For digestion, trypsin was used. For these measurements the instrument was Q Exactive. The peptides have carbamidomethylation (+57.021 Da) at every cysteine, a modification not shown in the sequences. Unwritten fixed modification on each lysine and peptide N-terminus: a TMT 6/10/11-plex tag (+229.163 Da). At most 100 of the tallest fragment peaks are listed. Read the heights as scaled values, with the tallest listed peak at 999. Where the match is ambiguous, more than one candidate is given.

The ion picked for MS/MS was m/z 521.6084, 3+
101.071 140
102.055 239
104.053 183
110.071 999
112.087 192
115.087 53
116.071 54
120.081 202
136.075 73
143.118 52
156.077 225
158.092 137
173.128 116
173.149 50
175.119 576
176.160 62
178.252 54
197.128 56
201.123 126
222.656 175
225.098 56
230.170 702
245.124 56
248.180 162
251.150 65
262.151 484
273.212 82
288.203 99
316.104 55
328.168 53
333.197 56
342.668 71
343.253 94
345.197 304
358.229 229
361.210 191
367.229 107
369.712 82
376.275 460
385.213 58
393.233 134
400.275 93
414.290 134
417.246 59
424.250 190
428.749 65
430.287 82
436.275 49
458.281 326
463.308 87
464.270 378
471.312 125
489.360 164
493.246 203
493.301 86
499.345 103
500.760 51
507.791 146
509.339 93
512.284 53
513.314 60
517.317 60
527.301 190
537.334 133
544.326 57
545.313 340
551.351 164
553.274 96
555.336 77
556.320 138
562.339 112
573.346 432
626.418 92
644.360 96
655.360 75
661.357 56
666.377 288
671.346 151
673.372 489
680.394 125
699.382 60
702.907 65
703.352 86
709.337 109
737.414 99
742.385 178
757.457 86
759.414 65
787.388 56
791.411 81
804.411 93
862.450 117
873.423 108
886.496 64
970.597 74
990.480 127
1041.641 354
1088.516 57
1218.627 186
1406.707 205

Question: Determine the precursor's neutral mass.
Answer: Computed: 1561.803 Da. Method: (m/z − 1.00728) × 3.

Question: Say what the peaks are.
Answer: y1 +R at 175.119, y3^2+ +LR at 222.656, y4 +E at 573.346, y6 +AD at 759.414, y9^2+ +SQM at 553.274, y10 +L at 1218.627, b1 +D at 345.197, b2 +L at 458.281, b3 +S at 545.313, b4 +Q at 673.372, b5 +M at 804.411, b7 +AD at 990.480, y1-NH3 at 158.092, y4-H2O at 555.336, y4-NH3 at 556.320, y5-NH3 at 671.346, y6-NH3 at 742.385, y7-NH3 at 873.423, y9-NH3 at 1088.516, b3-H2O at 527.301, b4-H2O at 655.360, b5-NH3 at 787.388, a2 at 430.287, a3 at 517.317, Q immonium at 101.071, E immonium at 102.055, M immonium at 104.053, R-NH3 immonium at 112.087, tag ion at 230.170

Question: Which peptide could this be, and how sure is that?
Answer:
1) DLSQMADELRR [99%]

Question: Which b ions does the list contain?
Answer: b1, b2, b3, b4, b5 and b7.